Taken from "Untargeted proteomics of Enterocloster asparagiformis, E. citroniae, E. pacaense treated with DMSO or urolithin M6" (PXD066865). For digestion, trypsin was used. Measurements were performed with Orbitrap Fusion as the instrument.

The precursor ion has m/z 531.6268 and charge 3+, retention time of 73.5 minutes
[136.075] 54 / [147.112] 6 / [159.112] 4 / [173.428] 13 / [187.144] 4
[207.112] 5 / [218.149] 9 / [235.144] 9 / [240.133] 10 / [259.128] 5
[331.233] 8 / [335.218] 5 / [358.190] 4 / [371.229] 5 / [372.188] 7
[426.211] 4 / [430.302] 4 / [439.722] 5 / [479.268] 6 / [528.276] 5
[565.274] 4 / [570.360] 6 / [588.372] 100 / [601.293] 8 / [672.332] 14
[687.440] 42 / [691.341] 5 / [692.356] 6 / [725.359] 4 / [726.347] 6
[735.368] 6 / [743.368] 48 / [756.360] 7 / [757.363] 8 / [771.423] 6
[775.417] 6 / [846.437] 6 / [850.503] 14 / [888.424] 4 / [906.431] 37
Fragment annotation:
mz,ion
588.37,y6
136.08,immonium Y
743.37,b8
687.44,y7
906.43,b9
672.33,b7
850.50,y8
218.15,y2
601.29,b6
331.23,y3
372.19,b8(2+)
570.36,y6-H2O
147.11,y1
726.35,b8-NH3
371.23,int. GTVI
335.22,y7-H2O(2+)
430.30,y4
888.42,b9-H2O
725.36,b8-H2O
Peptide call: TNDKAAAAYVGTVIAK
Probability: 0.99
Mods: none; Molecular formula: C70H117N19O23; Theoretical neutral mass: 1591.8570 Da; Mass error: +1.0 ppm; Share of listed intensity explained: 75%; Bond coverage: 9 of 15; Precursor neutral mass: 1591.859 Da; Order not fixed by the main ion series: T1-A6, G11-T12